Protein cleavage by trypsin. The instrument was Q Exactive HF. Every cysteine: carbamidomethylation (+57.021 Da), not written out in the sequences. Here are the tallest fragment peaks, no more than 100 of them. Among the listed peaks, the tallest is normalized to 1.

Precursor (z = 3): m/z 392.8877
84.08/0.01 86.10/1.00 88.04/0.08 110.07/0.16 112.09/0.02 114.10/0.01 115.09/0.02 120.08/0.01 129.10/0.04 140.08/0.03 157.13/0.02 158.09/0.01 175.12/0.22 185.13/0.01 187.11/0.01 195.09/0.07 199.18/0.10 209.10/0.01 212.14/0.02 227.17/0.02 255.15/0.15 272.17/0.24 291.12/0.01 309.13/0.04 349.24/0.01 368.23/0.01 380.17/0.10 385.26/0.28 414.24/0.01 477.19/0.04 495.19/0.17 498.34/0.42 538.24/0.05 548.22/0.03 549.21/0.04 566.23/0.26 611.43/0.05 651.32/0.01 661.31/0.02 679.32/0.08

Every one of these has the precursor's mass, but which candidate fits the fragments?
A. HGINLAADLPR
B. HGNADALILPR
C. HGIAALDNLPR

Choice B, HGNADALILPR.

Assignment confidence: 0.99
Fragment assignments: [(86.10, "imm. L/I"), (88.04, "imm. D"), (110.07, "imm. H"), (112.09, "imm. R-NH3"), (157.13, "internal AL-CO"), (158.09, "y1-NH3"), (175.12, "y1"), (185.13, "internal AL"), (195.09, "b2"), (199.18, "internal LI-CO"), (227.17, "internal LI"), (255.15, "y2-NH3"), (272.17, "y2"), (291.12, "b3-H2O"), (309.13, "b3"), (368.23, "y3-NH3"), (380.17, "b4"), (385.26, "y3"), (477.19, "b5-H2O"), (495.19, "b5"), (498.34, "y4"), (538.24, "a6"), (548.22, "b6-H2O"), (566.23, "b6"), (611.43, "y5"), (661.31, "b7-H2O"), (679.32, "b7")]